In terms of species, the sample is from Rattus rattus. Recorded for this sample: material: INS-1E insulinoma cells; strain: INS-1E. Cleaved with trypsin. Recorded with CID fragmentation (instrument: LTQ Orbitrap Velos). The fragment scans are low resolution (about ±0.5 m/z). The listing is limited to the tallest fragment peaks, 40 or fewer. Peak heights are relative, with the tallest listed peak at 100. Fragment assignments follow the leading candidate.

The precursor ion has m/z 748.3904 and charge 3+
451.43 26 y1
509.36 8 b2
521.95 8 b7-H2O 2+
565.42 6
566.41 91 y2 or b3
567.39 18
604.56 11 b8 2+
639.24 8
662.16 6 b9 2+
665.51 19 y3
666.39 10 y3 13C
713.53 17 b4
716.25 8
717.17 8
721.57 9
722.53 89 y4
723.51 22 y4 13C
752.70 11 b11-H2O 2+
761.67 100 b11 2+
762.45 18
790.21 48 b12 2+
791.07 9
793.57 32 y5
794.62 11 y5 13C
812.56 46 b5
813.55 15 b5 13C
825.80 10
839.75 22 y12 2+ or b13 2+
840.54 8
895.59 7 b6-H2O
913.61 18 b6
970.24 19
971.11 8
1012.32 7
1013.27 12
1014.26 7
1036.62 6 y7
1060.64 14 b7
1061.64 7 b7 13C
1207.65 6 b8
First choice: (+304.21)-GFGFVTFM(+15.99)DQAGVDK(+304.21) [confident, 99%]
PTMs: an iTRAQ 8-plex tag on the N-terminus, oxidation on M8 and an iTRAQ 8-plex tag on K15
Formula: C88[13C]14H155N23[15N]2O29S
Matched intensity: 81%
Bonds covered: 11 of 14
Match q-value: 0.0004
Neutral mass: 2242.149 Da
Order not shown by the fragments: G1-F2, G3-F4, V13-D14